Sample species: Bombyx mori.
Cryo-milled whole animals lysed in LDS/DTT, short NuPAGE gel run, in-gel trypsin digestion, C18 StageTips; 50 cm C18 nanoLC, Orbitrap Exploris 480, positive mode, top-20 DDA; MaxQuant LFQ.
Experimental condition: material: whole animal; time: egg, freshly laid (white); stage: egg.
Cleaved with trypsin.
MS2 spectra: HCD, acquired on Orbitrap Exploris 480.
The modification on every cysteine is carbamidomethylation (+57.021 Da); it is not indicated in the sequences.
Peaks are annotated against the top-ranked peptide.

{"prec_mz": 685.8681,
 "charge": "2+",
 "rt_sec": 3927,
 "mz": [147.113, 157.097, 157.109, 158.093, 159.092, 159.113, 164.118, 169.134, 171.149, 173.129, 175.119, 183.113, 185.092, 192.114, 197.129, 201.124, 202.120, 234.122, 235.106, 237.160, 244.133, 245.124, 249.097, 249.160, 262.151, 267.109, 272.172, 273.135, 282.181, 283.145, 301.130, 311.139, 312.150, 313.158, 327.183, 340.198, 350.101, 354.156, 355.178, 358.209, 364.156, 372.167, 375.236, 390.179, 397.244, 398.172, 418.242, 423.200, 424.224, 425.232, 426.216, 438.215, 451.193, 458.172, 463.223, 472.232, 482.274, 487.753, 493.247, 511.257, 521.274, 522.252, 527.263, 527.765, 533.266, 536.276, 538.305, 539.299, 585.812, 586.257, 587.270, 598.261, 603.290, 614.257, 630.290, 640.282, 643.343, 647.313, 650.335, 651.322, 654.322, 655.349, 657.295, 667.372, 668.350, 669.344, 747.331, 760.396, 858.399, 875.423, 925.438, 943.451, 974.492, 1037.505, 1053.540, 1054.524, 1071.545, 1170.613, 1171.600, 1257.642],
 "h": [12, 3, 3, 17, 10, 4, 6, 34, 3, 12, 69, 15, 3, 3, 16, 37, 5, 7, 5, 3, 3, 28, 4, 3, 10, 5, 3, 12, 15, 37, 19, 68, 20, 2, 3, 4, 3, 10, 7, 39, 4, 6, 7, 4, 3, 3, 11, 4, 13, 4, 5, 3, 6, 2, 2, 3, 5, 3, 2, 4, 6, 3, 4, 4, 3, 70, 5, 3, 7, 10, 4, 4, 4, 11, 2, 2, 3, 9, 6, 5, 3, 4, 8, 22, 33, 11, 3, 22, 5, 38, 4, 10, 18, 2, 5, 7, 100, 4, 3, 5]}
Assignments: 147.113 y1, 418.242 y3, 533.266 y4, 647.313 y5, 760.396 y6, 875.423 y7, 438.215 y7^2, 974.492 y8, 487.753 y8^2, 1071.545 y9, 536.276 y9^2, 1170.613 y10, 585.812 y10^2, 1257.642 y11, 201.124 b2, 397.244 b4, 244.133 y2-H2O, 630.290 y5-NH3, 858.399 y7-NH3, 1053.540 y9-H2O, 1054.524 y9-NH3, 527.765 y9-NH3^2, 183.113 b2-H2O, 282.181 b3-H2O, 173.129 a2
Top candidate: ISVPVDLNDRDK
Conf.: 99%
Mods: none | Calculated monoisotopic mass: 1369.7201 Da | Precursor error: +1.1 ppm | Bond coverage: 10 of 11 | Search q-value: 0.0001 | Taxon: Bombyx mori | Observed mass: 1369.722 Da